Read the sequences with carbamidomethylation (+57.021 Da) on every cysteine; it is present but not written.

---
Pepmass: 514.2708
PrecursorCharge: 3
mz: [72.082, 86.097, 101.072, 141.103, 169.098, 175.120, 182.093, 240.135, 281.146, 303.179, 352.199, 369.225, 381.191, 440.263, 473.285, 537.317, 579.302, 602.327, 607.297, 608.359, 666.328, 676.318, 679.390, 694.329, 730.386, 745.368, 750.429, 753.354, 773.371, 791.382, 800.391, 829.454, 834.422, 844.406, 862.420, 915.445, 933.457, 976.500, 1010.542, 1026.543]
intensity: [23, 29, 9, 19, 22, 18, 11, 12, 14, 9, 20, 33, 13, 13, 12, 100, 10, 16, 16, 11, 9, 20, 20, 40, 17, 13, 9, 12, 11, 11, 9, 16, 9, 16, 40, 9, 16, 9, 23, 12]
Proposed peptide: ESRPHSPAAAPAPPR
Conf.: almost certain
Chemical formula: C66H105N23O20; Theoretical neutral mass: 1539.7906 Da; Precursor error: -0.0 ppm; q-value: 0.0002; Protein: histidine kinase (barA1, A0ABY3YRU7)
Ion assignments: int PA-CO at 141.103; int PA at 169.098; y1+ at 175.120; int PAA at 240.135; y3-NH3+ at 352.199; y3+ at 369.225; y4+ at 440.263; y5+ at 537.317; a5+ at 579.302; b5+ at 607.297; y6+ at 608.359; b6-H2O+ at 676.318; y7+ at 679.390; b6+ at 694.329; y8+ at 750.429; b7-H2O+ at 773.371; b7+ at 791.382; a8+ at 834.422; b8-H2O+ at 844.406; b8+ at 862.420; b9-H2O+ at 915.445; b9+ at 933.457

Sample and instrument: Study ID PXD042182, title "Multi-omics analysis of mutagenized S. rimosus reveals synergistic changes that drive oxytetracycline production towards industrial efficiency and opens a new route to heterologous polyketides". Sample source (organism): Streptomyces rimosus subsp. rimosus. Conditions of this sample: material: cells. Proteolytic enzyme: trypsin. These spectra were measured on Q Exactive HF. The software merged each recognised isotope cluster into one peak at charge 1.